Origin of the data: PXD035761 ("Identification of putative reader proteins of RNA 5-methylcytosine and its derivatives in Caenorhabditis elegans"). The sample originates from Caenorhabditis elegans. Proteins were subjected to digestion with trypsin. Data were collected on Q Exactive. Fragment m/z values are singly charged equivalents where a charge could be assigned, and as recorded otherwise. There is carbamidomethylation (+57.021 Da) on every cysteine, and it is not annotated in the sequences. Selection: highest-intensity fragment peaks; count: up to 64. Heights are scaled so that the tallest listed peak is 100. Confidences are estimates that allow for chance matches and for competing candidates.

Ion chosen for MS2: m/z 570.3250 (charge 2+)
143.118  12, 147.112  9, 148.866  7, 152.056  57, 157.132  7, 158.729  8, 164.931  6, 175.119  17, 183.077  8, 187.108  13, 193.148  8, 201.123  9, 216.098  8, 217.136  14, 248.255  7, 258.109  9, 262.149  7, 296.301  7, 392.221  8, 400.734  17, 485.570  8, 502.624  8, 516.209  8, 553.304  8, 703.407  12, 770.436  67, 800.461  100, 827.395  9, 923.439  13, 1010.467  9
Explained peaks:
175.119 → y1+ +R
262.149 → y2+ +S
703.407 → y6+
800.461 → y7+ +P
400.734 → y7++
392.221 → y7-NH3++
Suggested sequence: EPIPLQSISR
Estimated confidence: very likely, 90%
Theoretical neutral mass: 1138.6346 Da; Mass error: +0.7 ppm; Matched intensity: 34%; Cleavages seen: 4 of 9; Protein match: Myosin IA (hum-5, G5ECZ0); Precursor neutral mass: 1138.635 Da